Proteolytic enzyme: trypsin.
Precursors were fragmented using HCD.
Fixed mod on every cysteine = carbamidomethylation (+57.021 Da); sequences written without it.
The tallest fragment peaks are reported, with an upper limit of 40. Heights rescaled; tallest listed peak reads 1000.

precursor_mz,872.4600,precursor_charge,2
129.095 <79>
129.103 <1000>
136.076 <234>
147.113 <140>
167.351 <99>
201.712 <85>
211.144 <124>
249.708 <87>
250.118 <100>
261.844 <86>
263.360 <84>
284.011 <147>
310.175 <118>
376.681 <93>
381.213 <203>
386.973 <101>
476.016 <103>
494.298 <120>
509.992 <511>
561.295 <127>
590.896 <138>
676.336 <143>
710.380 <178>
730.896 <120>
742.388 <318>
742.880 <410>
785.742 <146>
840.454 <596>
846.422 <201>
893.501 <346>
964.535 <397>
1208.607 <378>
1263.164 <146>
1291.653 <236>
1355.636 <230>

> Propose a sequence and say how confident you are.
1) LFKM[+15.9949]DEASAQLLAYK (almost certain)

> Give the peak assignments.
129.103	y1-H2O
136.076	immonium Y
147.113	y1
310.175	y2
381.213	y3
494.298	y4
710.380	y13-CH4SO++
742.388	y13++
840.454	prec-CH4SO++
893.501	y8
964.535	y9
1208.607	y11
1291.653	y12-CH4SO
1355.636	y12

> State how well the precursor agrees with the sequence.
Compared with the calculated m/z (872.4529), the error amounts to +8.1 ppm.

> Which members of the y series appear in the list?
y1, y2, y3, y4, y8, y9, y11, y12 and y13.

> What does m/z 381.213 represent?
The peak at m/z 381.213 is assigned to y3, which represents the last 3 residues (AYK), charge 1+.